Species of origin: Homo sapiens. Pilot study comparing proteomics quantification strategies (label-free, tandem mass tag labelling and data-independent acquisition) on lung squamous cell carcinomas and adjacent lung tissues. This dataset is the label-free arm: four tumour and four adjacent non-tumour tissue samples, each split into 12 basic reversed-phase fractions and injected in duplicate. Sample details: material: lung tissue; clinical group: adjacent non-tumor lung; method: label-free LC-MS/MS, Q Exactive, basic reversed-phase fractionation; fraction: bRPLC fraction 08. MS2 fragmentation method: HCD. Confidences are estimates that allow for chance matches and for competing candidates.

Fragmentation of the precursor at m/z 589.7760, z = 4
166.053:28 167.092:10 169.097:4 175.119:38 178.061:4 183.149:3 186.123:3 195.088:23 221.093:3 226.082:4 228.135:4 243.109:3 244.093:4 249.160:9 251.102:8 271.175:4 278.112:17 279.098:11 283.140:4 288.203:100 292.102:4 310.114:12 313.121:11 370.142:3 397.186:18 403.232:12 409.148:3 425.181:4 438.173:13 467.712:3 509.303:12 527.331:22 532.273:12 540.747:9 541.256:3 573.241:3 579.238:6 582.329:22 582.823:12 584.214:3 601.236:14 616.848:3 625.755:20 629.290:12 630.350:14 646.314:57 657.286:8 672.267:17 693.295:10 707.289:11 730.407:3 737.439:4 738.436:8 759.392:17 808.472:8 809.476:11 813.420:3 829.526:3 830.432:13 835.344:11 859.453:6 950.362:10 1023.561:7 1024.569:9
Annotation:
167.092 → a2
175.119 → y1
186.123 → internal GK
195.088 → b2
228.135 → internal LN
244.093 → internal DQ
251.102 → internal YD-CO
271.175 → y2-NH3
279.098 → internal YD
288.203 → y2
292.102 → b3-H2O
310.114 → b3
403.232 → y3
438.173 → b4
532.273 → y4
541.256 → y18++++
573.241 → a5
584.214 → b5-NH3
601.236 → b5
625.755 → b11++
629.290 → y5-NH3
646.314 → y5
672.267 → b6
707.289 → b12++
759.392 → y6
830.432 → y7
835.344 → b7
950.362 → b8
Top hit: GHDQYAYDGKDYIALNEDLR
Assignment confidence: 85%
Other contenders: GHN(deam)QYAYDGKDYIALNEDLR (5%)
Mods: none; Calculated mass: 2355.0768 Da; Mass error: -0.8 ppm; Neutral mass: 2355.075 Da; Order not shown by the fragments: G1-H2, G9-D11